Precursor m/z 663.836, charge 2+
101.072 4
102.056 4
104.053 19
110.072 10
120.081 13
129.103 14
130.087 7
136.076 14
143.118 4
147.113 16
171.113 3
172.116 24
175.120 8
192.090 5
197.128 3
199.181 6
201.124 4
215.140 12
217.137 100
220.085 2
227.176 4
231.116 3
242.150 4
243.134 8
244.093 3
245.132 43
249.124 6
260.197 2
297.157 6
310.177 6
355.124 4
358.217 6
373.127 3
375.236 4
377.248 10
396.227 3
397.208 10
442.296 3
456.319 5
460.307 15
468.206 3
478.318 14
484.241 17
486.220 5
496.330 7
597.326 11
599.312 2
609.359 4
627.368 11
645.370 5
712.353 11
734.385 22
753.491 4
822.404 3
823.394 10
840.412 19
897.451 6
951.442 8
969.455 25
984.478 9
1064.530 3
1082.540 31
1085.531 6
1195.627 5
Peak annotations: 147.113 is y1 +K, 310.177 is y2 +Y, 397.208 is y3 +S, 484.241 is y4 +S, 597.326 is y5 +L, 712.353 is y6 +D, 840.412 is y7 +Q, 969.455 is y8 +Q(+0.98), 1082.540 is y9 +L, 1195.627 is y10 +L, 245.132 is b2 +ML, 358.217 is b3 +L, 129.103 is y1-H2O, 130.087 is y1-NH3, 822.404 is y7-H2O, 951.442 is y8-H2O, 1064.530 is y9-H2O, 217.137 is a2, 199.181 is int(LL-CO), 201.124 is int(LS), 215.140 is int(LQ(+0.98)-CO), 227.176 is int(LL), 243.134 is int(LQ(+0.98)), 244.093 is int(QD), 486.220 is int(LQ(+0.98)QD), 101.072 is immonium Q, 104.053 is immonium M, 136.076 is immonium Y
Candidate peptides:
- MLLQ(+0.98)QDLSSYK [almost certain, 99%]
Cleavages seen: 10 of 10
Precursor neutral mass: 1325.657 Da
Order taken from the database: none

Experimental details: Organism of origin: Homo sapiens. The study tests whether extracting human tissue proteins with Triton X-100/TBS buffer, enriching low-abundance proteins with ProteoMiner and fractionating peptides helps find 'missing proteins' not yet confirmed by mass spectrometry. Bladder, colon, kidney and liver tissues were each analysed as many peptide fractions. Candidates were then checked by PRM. Recorded for this sample: material: liver tissue; method: LC-MS/MS, Q Exactive HF. Digested with trypsin. Fragmentation was done with HCD.